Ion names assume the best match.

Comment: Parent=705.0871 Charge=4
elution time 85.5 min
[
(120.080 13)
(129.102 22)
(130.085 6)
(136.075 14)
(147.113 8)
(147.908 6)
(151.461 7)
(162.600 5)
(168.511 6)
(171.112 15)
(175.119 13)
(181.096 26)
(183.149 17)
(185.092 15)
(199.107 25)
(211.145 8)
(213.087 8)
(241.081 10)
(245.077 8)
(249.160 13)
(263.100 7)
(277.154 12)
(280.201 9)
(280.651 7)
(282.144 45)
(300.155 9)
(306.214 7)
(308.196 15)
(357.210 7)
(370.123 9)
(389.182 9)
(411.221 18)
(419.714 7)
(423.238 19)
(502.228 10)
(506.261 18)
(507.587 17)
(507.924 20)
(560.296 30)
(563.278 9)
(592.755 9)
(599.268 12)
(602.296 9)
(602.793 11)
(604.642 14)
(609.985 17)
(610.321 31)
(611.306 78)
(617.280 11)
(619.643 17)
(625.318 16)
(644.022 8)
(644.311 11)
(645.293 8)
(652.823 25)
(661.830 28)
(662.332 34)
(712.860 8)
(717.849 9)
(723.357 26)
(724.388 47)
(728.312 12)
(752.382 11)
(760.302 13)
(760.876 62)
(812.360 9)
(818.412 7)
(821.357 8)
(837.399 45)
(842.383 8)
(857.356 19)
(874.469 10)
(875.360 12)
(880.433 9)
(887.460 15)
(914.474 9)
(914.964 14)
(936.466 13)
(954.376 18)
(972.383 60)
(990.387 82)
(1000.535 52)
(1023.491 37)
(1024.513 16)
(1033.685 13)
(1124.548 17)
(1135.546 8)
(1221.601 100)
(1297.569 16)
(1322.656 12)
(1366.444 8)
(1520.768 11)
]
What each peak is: y1 = 175.12, y3 = 423.24, y4 = 560.30, y4++ = 280.65, y5 = 723.36, y6 = 837.40, y7 = 936.47, y8 = 1023.49, y9 = 1124.55, y10 = 1221.60, y10++ = 611.31, y11 = 1322.66, y11++ = 661.83, y13 = 1520.77, y13++ = 760.88, y13+++ = 507.59, y16++ = 914.47, y16+++ = 609.99, b5 = 617.28, b7 = 875.36, b8 = 990.39, b10++ = 592.76, b11 = 1297.57, y10-H2O++ = 602.30, y10-NH3++ = 602.79, y11-H2O++ = 652.82, b2-H2O = 213.09, b5-H2O = 599.27, b6-H2O = 728.31, b7-H2O = 857.36, b8-H2O = 972.38, PT-CO internal = 171.11, PT-H2O internal = 181.10, PL-CO internal = 183.15, PT internal = 199.11, PL internal = 211.15, ED internal = 245.08, PTT-H2O internal = 282.14, PTT internal = 300.16, PPL internal = 308.20, imm(F) = 120.08, imm(Y) = 136.08, y13+++ isotope = 507.92, y16+++ isotope = 610.32, y11++ isotope = 662.33
Call: ETKEEEEDPPLPTTPTSVNYHFTR
Posterior probability: 0.99
Chemical formula: C123H185N31O45
Calculated monoisotopic mass: 2816.3141 Da
Error: +1.8 ppm
Intensity explained: 66%
Cleavages seen: 15 of 23
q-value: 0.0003
Protein match: S-adenosylmethionine-dependent nucleotide dehydratase RSAD2 (RSAD2, Q8WXG1)
Peptide ends: one end was not made by the enzyme
Order taken from the database: E1-E5, P12-T13, F22-T23

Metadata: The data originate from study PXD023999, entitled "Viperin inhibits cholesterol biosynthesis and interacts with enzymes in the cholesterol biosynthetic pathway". Source organism: Homo sapiens. Recorded for this sample: strain: HEK293T; material: cells; genotype: 3x-FLAG-viperin overexpression; treatment: anti-FLAG pull-down; extract: anti-FLAG immunoprecipitation. Protease used: trypsin. Acquired on Orbitrap Fusion with HCD.